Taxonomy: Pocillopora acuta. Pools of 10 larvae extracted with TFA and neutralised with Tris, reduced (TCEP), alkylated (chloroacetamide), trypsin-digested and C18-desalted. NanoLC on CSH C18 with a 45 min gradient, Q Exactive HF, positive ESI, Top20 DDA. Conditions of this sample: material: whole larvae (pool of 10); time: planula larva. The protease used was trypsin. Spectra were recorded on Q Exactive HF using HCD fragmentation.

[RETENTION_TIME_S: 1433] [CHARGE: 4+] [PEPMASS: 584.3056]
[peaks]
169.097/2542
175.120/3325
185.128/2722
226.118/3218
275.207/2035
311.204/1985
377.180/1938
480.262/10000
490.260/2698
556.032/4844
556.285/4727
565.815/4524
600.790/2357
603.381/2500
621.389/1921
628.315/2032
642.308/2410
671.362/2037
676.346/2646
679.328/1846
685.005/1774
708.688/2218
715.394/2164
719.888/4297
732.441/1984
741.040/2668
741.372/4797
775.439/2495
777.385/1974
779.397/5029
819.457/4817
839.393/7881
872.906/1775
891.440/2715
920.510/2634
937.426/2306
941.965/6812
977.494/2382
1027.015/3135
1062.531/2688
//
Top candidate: IPAGLTSDRLC(cam)ETTSENTLKK (highly likely, 90%)
Modified residues: carbamidomethylation on C11 | Chemical formula: C97H168N28O36S | Calculated monoisotopic mass: 2333.1897 Da | Share of listed intensity explained: 43% | Bonds covered: 9 of 20 | Residues whose order the peaks leave open: G4-L5, S7-T13, S15-E16, N17-L19
Annotation:
ion	m/z
y2	275.207
y5	603.381
y7	819.457
y8	920.510
y15^2	891.440
y16^2	941.965
y16^3	628.315
y18^2	1027.015
y18^3	685.005
y19^2	1062.531
y19^3	708.688
y20^3	741.040
y20^4	556.032
y6-NH3	715.394
int(PAG)	226.118
y20^4 iso1	556.285
y20^3 iso1	741.372